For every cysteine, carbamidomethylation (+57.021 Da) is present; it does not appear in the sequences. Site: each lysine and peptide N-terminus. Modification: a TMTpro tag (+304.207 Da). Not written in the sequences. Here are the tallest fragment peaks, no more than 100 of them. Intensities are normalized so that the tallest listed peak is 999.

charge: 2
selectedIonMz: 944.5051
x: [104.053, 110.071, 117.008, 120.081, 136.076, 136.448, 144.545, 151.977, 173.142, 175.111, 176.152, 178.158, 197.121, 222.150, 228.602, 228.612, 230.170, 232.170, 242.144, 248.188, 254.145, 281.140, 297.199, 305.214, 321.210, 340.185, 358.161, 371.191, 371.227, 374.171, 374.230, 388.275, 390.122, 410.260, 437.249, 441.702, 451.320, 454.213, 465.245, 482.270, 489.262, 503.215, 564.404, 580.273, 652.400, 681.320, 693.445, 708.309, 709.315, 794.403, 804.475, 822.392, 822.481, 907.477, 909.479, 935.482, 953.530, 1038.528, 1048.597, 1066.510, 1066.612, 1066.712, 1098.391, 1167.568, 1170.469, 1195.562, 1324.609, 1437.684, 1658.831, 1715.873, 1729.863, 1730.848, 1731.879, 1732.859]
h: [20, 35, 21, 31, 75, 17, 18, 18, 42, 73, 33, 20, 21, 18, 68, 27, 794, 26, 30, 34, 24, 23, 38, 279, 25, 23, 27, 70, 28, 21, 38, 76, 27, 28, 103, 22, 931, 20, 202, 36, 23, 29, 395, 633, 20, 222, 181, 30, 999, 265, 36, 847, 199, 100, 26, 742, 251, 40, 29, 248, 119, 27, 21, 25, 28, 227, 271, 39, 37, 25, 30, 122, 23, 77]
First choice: CDEILMEEIK
How sure: confident, 99%
Formula: C69[13C]14H140N14[15N]4O26S2; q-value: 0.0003; Observed mass: 1886.996 Da; Residues the ladder does not order: none
Assignments: {"104.053": "immonium M", "305.214": "cleaved tag", "358.161": "internal DEI", "437.249": "a1+", "451.320": "y1+", "465.245": "b1+", "503.215": "internal LMEE", "564.404": "y2+", "580.273": "b2+", "681.320": "a3+", "693.445": "y3+", "709.315": "b3+", "794.403": "a4+", "804.475": "y4-H2O+", "822.392": "b4+", "822.481": "y4+", "935.482": "b5+", "953.530": "y5+", "1048.597": "y6-H2O+", "1066.612": "y6+", "1167.568": "a7+", "1195.562": "b7+", "1324.609": "b8+", "1437.684": "b9+"}

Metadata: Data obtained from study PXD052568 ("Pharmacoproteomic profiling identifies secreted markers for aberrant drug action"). The biological source of the sample is Homo sapiens. Conditions of this sample: strain: HepaRG. Digest: trypsin.